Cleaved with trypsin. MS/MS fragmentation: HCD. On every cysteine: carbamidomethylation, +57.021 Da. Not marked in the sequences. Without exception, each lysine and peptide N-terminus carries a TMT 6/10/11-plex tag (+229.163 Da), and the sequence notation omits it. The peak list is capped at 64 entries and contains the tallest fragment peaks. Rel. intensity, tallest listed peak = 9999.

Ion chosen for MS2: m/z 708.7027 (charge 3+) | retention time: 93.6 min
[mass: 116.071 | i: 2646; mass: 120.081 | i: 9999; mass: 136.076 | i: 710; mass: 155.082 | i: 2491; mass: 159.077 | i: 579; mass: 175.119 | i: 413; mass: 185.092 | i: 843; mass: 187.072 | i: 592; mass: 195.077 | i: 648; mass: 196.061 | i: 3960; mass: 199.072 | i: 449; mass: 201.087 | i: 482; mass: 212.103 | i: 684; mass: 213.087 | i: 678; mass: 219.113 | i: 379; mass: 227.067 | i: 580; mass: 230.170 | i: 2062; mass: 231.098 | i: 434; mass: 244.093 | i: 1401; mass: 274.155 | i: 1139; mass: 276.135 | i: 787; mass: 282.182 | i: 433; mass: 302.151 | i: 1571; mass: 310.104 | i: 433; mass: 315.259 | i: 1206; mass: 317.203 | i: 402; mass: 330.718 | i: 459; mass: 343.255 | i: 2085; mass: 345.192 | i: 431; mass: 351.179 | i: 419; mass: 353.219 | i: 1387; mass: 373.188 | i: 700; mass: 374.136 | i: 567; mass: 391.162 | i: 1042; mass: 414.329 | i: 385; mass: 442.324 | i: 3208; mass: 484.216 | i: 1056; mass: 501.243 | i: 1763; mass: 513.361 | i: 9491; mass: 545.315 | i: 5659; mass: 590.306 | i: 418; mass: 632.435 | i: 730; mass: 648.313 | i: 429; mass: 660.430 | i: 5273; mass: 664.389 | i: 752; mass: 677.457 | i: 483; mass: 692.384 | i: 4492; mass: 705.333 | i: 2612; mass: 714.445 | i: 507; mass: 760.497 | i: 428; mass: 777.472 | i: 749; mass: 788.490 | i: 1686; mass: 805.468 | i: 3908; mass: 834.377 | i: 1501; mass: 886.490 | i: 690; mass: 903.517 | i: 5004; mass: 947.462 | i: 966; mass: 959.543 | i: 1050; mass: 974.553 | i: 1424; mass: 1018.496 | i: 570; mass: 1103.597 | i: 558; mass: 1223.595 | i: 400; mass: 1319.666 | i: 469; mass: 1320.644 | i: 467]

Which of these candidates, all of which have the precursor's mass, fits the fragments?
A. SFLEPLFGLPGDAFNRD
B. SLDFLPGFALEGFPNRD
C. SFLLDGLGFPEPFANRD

Candidate B. b and y ions that find a matching peak: 2 for A, 11 for B and 2 for C.

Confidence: 99%
Matched peaks:
501.243 → y4+
648.313 → y5+
705.333 → y6+
834.377 → y7+
947.462 → y8+
1018.496 → y9+
317.203 → b1+
545.315 → b3+
692.384 → b4+
805.468 → b5+
959.543 → b7+
484.216 → y4-NH3+
664.389 → a4+
777.472 → a5+
276.135 → internal-GFA
302.151 → internal-PGF
373.188 → internal-PGFA
120.081 → immonium F
230.170 → intact tag